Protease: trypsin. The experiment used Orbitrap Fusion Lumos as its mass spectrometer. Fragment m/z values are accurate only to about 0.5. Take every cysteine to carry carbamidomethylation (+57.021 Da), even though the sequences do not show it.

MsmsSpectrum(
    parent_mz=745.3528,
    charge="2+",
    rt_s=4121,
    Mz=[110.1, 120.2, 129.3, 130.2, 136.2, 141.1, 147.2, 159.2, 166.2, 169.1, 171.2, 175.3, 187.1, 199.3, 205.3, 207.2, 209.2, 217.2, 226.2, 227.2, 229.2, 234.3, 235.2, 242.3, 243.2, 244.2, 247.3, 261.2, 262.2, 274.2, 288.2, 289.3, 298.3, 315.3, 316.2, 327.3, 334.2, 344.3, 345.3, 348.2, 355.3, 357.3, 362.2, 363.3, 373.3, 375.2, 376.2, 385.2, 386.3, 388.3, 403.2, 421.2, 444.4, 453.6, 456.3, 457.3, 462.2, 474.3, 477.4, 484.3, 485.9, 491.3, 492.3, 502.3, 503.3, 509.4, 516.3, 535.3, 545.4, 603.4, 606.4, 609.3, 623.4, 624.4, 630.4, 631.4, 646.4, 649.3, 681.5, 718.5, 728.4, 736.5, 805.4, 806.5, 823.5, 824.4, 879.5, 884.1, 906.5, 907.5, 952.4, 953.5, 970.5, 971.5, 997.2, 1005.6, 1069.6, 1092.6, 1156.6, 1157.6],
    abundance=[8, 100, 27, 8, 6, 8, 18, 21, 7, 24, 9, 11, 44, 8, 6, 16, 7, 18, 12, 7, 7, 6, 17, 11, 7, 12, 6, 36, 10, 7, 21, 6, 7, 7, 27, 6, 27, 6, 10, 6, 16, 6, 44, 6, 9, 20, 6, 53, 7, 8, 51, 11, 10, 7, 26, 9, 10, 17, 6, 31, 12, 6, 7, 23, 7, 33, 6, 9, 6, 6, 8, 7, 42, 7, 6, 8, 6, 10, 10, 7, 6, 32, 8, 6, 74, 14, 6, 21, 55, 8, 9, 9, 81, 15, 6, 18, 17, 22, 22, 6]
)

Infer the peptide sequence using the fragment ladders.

A precursor at m/z 745.3528 with charge 2+ means a neutral mass of 1488.691 Da.

y ladder, read from the C-terminal end, beginning with water plus a proton (19.018):
y1 147.2: +128.2 = K/Q
y2 261.2: +114.0 = N
y3 362.2: +101.0 = T
y4 509.4: +147.2 = F
y5 623.4: +114.0 = N
y7 823.5: +200.1 = a mass that would fit A + E, or L/I + S, or T + V
y8 970.5: +147.0 = tentatively F, or M(+15.99)
y9 1069.6: +99.1 = V
y10 1156.6: +87.0 = S
Mass difference, last y ion to MH+: 333.1 = a mass that would fit F + W, or M(+15.99) + W

Starting from a proton (1.007), the b series reads from the N-terminus:
b? 187.1: +186.1 = a mass that would fit W, or A + D, or E + G, or S + V
b? 334.2: +147.1 = F
b? 421.2: +87.0 = S

The steps fix <gap 186.1>FSV<gap 147.0><gap 200.1>NFTN(K/Q), where a mass stands for residues that they leave open.

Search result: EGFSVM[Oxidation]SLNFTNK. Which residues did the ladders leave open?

The gap of 186.1 is EG, calculated 186.064.
The gap of 147.0 is M[Oxidation], calculated 147.035.
The gap of 200.1 is SL, calculated 200.116.
The whole peptide comes to 1488.692 Da, against 1488.691 measured.

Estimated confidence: almost certain
Annotation:
147.2 y1 +K
261.2 y2 +N
362.2 y3 +T
509.4 y4 +F
623.4 y5 +N
823.5 y7 +SL
970.5 y8 +M[Oxidation]
485.9 y8^2
1069.6 y9 +V
535.3 y9^2
1156.6 y10 +S
187.1 b2 +EG
334.2 b3 +F
421.2 b4 +S
244.2 y2-NH3
344.3 y3-H2O
345.3 y3-NH3
491.3 y4-H2O
606.4 y5-NH3
718.5 y6-H2O
805.4 y7-H2O
169.1 b2-H2O
316.2 b3-H2O
403.2 b4-H2O
502.3 b5-H2O
649.3 b6-H2O
159.2 a2
953.5 y8-NH3 or a9
120.2 immonium F
363.3 y3+i
503.3 b5-H2O+i
624.4 y5+i
824.4 y7+i
971.5 y8+i
1157.6 y10+i